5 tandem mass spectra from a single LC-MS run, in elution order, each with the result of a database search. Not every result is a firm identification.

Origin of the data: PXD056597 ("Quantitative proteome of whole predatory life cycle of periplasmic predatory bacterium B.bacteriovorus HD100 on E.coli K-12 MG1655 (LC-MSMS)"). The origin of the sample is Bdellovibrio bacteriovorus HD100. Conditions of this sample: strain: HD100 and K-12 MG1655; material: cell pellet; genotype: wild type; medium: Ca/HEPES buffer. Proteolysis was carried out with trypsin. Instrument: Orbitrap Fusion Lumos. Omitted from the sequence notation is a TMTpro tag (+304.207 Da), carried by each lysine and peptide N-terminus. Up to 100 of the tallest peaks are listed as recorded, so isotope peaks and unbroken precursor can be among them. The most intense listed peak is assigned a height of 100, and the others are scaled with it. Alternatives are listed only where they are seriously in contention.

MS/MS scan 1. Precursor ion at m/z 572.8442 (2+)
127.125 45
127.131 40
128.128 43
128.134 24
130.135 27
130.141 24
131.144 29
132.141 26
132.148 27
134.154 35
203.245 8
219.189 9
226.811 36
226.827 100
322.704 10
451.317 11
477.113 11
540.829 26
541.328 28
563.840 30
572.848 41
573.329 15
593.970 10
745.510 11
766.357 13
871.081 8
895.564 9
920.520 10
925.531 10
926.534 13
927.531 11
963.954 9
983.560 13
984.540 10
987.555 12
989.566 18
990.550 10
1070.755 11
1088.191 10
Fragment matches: no ion series assigned
Candidate peptides: not identified
Measured neutral mass: 1143.674 Da

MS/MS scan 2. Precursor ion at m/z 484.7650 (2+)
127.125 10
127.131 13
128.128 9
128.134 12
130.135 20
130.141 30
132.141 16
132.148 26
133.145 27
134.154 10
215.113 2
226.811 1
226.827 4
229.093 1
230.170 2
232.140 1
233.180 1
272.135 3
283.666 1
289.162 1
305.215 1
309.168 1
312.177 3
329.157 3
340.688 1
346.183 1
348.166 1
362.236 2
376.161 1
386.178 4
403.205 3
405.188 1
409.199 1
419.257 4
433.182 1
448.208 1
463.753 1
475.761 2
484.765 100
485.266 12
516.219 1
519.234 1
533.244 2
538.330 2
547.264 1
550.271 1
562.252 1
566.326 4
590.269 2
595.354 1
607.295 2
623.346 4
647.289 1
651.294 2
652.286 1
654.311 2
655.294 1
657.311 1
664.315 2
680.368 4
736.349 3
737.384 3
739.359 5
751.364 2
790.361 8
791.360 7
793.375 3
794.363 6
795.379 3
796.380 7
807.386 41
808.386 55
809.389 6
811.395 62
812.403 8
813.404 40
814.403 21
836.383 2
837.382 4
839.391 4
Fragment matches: reporter at 127.125, reporter at 127.131, reporter at 128.128, reporter at 128.134, reporter at 130.135, reporter at 130.141, reporter at 132.141, reporter at 132.148, reporter at 133.145, reporter at 134.154, y2-NH3 at 215.113, y2 at 232.140, y3-NH3 at 272.135, y3 at 289.162, cleaved tag at 305.215, y4-NH3 at 329.157, y4 at 346.183, b1 at 362.236, y5-NH3 at 386.178, y5 at 403.205, b2 at 419.257, precursor-H2O²⁺ at 475.761, precursor²⁺ at 484.765, precursor²⁺ 13C at 485.266, y6-NH3 at 533.244, a3 at 538.330, y6 at 550.271, b3 at 566.326, y7-NH3 at 590.269, a4 at 595.354, y7 at 607.295, b4 at 623.346, b5 at 680.368, b6 at 737.384
Candidate peptides: {"GGFGGGGR": "very likely"}
Calculated mass: 967.5160 Da | Backbone bonds with an ion: 6 of 7 | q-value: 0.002 | Measured neutral mass: 967.515 Da

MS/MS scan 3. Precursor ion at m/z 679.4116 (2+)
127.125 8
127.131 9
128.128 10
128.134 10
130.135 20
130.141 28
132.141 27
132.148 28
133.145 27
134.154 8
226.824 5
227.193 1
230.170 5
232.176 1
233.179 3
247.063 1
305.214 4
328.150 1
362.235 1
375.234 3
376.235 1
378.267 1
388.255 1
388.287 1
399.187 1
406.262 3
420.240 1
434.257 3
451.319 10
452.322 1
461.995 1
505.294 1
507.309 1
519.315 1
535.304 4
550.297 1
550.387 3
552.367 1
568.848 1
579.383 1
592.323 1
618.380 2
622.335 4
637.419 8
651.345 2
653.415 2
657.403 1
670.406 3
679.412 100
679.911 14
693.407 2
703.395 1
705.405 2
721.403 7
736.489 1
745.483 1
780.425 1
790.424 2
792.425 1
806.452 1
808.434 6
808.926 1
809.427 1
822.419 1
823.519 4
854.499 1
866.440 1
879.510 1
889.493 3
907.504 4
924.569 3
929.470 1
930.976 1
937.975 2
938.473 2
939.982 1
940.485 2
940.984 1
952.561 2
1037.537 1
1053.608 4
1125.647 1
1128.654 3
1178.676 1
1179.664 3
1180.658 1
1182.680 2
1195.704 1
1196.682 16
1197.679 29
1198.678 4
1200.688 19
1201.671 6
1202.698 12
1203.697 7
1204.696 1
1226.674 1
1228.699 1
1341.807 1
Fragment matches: reporter at 127.125, reporter at 127.131, reporter at 128.128, reporter at 128.134, reporter at 130.135, reporter at 130.141, reporter at 132.141, reporter at 132.148, reporter at 133.145, reporter at 134.154, cleaved tag at 305.214, a1 at 378.267, b1 at 406.262, y1 at 451.319, y1 13C at 452.322, a2 at 507.309, b2 at 535.304, y2 at 550.387, b3 at 622.335, y3 at 637.419, precursor-H2O²⁺ at 670.406, precursor²⁺ at 679.412, precursor²⁺ 13C at 679.911, a4 at 693.407, b4-H2O at 703.395, b4 at 721.403, y4 at 736.489, b5-H2O at 790.424, b5 at 808.434, y5 at 823.519, a6 at 879.510, b6-H2O at 889.493, b6 at 907.504, y6 at 952.561
Candidate peptides: {"TESVSVK": "very likely"}
Calculated mass: 1356.8110 Da | Backbone bonds with an ion: 6 of 6 | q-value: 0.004 | Measured neutral mass: 1356.809 Da

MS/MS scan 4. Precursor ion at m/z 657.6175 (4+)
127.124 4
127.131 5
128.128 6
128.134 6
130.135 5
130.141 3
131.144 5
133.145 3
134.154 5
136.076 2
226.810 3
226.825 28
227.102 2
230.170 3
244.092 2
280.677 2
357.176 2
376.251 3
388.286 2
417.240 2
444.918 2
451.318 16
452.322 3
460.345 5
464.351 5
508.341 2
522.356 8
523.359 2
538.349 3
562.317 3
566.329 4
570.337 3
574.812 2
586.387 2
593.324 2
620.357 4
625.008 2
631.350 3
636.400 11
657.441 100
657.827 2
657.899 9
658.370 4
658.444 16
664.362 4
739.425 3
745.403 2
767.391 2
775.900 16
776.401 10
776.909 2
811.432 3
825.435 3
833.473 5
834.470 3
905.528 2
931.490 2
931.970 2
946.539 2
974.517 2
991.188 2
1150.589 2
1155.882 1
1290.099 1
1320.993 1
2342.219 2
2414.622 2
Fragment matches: no ion series assigned
Candidate peptides: none found
Measured neutral mass: 2626.441 Da

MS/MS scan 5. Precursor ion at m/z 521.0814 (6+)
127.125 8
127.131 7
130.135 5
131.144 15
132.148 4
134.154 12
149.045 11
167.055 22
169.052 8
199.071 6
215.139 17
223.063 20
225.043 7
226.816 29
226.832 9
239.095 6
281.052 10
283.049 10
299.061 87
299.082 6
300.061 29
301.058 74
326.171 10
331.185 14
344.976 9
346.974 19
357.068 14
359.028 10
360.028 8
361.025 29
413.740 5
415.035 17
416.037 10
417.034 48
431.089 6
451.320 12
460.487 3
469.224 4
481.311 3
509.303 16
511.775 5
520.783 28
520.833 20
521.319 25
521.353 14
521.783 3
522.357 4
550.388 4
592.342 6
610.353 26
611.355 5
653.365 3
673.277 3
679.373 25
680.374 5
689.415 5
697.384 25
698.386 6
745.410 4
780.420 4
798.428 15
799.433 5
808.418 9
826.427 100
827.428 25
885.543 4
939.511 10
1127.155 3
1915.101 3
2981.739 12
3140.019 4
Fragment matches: no ion series assigned
Candidate peptides: no peptide assigned
Measured neutral mass: 3120.445 Da